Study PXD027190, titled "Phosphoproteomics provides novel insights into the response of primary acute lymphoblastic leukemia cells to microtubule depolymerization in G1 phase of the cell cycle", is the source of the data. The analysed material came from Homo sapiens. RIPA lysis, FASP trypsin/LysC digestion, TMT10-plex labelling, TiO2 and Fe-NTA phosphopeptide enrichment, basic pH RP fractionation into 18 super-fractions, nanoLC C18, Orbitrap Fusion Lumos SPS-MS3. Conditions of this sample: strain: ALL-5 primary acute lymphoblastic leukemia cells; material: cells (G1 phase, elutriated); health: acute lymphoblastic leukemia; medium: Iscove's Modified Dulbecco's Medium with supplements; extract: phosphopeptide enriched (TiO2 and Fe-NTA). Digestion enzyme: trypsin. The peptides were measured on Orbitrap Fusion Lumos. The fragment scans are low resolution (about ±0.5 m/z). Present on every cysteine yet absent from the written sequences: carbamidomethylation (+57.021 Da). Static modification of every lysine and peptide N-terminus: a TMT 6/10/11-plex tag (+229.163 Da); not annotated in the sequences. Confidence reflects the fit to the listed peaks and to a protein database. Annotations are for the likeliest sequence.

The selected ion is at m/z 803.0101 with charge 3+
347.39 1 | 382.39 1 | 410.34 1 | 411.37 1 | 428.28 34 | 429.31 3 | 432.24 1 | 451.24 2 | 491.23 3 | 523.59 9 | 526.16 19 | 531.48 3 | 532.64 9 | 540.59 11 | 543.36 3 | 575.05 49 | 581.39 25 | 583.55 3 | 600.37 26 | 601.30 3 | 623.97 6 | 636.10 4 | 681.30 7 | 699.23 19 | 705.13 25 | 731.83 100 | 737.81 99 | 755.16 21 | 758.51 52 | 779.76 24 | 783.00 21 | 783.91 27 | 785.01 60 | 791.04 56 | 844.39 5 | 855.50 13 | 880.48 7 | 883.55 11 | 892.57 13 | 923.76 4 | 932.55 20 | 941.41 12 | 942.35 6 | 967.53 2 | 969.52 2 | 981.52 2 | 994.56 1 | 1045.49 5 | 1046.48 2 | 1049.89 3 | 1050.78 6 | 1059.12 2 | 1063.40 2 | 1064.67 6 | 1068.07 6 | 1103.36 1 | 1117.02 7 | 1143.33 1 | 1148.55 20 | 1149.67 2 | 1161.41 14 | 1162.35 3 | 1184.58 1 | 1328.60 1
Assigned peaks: 428.28 [y4] | 699.23 [y7 +PSS] | 880.48 [y8 +T[+79.9663]] | 967.53 [y9 +S] | 1161.41 [y11 +PP] | 581.39 [y11++] | 855.50 [y15++] | 540.59 [b7++] | 1117.02 [b18++] | 681.30 [y7-H2O] | 523.59 [y10-H2O++] | 1063.40 [y11-H3PO4] | 600.37 [b4-H3PO4] | 844.39 [b6-H3PO4] | 491.23 [b7-H3PO4++] | 1148.55 [b8-H3PO4] | 575.05 [b8-H3PO4++] | 755.16 [b11-H2O++] | 941.41 [b15-H3PO4++] | 1068.07 [b18-H3PO4++] | 429.31 [y4 iso1] | 601.30 [b4-H3PO4 iso1] | 1149.67 [b8-H3PO4 iso1] | 1162.35 [y11 iso1]
Interpretation: AMVS[+79.9663]PFHS[+79.9663]PPST[+79.9663]PSSPGVR (toss-up); or AMVS[+79.9663]PFHS[+79.9663]PPSTPSS[+79.9663]PGVR (long shot); or AMVS[+79.9663]PFHS[+79.9663]PPSTPS[+79.9663]SPGVR (long shot); or AMVS[+79.9663]PFHS[+79.9663]PPS[+79.9663]TPSSPGVR (long shot)
Precursor neutral mass: 2406.008 Da